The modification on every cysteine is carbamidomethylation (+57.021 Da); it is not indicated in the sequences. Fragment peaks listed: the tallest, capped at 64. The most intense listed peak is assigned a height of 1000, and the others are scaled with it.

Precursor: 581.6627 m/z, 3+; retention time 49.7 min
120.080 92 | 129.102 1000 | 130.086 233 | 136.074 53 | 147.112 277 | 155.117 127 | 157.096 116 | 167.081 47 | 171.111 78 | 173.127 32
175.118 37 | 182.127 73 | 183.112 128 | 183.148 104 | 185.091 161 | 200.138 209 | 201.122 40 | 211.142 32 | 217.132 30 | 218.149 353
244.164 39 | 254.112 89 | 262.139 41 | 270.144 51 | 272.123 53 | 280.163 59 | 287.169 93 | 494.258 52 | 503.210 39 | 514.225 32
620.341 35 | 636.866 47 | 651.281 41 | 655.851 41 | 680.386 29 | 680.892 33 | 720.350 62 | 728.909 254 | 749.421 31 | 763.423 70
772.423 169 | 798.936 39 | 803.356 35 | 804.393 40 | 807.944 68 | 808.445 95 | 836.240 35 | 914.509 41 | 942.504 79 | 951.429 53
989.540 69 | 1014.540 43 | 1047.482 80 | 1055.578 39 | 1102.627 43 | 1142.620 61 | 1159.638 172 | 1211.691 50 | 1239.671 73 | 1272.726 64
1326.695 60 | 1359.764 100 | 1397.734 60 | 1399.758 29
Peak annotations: 147.112 -> y1 +K | 218.149 -> y2 +A | 494.258 -> y4 +FE | 720.350 -> y6 +PE | 989.540 -> y8 +LR | 1102.627 -> y9 +L | 1159.638 -> y10 +G | 1272.726 -> y11 +L | 636.866 -> y11^2+ | 1359.764 -> y12 +S | 680.386 -> y12^2+ | 728.909 -> y13^2+ +P | 772.423 -> y14^2+ +S | 807.944 -> y15^2+ +A | 200.138 -> b2 +KA | 287.169 -> b3 +S | 763.423 -> b14^2+ | 798.936 -> b15^2+ +A | 129.102 -> y1-H2O | 130.086 -> y1-NH3 | 201.122 -> y2-NH3 | 1142.620 -> y10-NH3 | 182.127 -> b2-H2O | 183.112 -> b2-NH3 | 270.144 -> b3-NH3 | 157.096 -> internal SP-CO | 167.081 -> internal SP-H2O | 171.111 -> internal LG | 185.091 -> internal SP | 254.112 -> internal SPS-H2O | 272.123 -> internal SPS | 503.210 -> internal PEFE | 120.080 -> Imm-F | 680.892 -> y12^2+ iso1 | 808.445 -> y15^2+ iso1
Likeliest peptide: KASPSLGLLRPEFEAK
Certainty: firm, 99%
Precursor error: -3.7 ppm
Share of listed intensity explained: 76%
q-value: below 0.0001
From protein: Indole-3-glycerol phosphate synthase (trpC, A0A0K2GCM6)
Location: 60-75
Organism: Nitrospira moscoviensis
Order taken from the database: L9-R10, P11-E12, F13-E14

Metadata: Organism of origin: Nitrospira moscoviensis. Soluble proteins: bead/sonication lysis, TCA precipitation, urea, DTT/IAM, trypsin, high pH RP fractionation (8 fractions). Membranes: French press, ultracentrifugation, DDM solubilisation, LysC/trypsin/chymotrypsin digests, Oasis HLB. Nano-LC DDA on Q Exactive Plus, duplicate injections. Sample conditions: run type: fraction series; strain: M-1; genome: NZ_CP011801.1; material: cells; medium: NOB mineral salts medium with nitrite; setting: membrane bioreactor, steady state; extract: soluble protein fraction, high pH reversed-phase fractionated; fraction: high pH fraction 6. Protease: trypsin.